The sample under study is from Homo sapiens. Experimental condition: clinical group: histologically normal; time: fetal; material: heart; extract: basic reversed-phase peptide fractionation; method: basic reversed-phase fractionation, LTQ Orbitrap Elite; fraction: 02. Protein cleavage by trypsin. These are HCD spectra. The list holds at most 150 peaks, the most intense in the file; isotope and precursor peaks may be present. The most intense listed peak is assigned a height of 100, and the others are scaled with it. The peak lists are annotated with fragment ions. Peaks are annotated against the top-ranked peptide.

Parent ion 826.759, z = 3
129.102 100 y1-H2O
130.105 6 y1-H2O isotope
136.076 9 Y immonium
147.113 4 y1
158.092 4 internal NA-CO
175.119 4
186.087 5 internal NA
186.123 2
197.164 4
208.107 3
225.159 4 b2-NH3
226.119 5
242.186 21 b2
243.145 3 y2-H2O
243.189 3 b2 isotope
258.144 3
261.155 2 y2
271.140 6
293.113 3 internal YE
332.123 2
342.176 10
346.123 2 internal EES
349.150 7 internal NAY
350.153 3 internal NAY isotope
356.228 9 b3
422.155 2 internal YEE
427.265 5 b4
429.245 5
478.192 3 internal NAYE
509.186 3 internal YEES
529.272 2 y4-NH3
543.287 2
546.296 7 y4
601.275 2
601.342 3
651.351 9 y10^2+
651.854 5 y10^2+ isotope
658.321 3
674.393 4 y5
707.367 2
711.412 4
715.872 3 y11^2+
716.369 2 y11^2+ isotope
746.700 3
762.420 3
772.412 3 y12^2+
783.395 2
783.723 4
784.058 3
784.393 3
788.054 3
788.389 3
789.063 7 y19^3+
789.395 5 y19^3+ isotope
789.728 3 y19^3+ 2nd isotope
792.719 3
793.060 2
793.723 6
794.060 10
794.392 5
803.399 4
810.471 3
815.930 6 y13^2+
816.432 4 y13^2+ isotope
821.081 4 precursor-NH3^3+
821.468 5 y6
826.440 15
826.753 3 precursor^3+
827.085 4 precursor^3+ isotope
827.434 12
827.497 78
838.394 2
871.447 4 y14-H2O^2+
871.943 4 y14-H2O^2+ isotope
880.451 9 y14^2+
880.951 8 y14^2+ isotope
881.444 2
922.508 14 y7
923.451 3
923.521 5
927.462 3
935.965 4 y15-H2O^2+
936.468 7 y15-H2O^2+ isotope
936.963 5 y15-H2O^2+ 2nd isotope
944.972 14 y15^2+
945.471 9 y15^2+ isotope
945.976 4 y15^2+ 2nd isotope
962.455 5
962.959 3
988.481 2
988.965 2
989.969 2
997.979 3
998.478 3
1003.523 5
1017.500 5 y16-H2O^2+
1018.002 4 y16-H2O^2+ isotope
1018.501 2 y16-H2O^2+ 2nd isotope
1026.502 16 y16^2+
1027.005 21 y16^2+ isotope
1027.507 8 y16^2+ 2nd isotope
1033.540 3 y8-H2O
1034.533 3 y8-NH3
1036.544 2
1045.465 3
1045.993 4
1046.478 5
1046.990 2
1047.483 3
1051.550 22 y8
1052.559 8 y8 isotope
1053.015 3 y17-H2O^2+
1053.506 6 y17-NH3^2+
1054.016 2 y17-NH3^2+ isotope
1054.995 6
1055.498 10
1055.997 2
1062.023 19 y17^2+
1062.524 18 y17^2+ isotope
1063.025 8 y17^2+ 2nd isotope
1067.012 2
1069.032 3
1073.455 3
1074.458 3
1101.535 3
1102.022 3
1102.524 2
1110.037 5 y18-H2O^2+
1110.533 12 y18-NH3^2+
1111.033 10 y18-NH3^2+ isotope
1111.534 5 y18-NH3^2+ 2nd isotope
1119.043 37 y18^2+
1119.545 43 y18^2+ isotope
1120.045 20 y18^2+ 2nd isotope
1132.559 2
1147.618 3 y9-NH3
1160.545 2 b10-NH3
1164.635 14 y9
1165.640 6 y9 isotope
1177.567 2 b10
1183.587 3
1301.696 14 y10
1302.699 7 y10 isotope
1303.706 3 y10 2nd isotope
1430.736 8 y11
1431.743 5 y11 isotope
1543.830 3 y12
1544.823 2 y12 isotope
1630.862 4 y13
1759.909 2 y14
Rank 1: LKNAYEESLEHLETFKRENK (almost certain, 99%)
PTMs: none
Formula: C109H172N30O36
Share of listed intensity explained: 69%
Observed mass: 2477.255 Da
Stretches of unproven order: R17-E18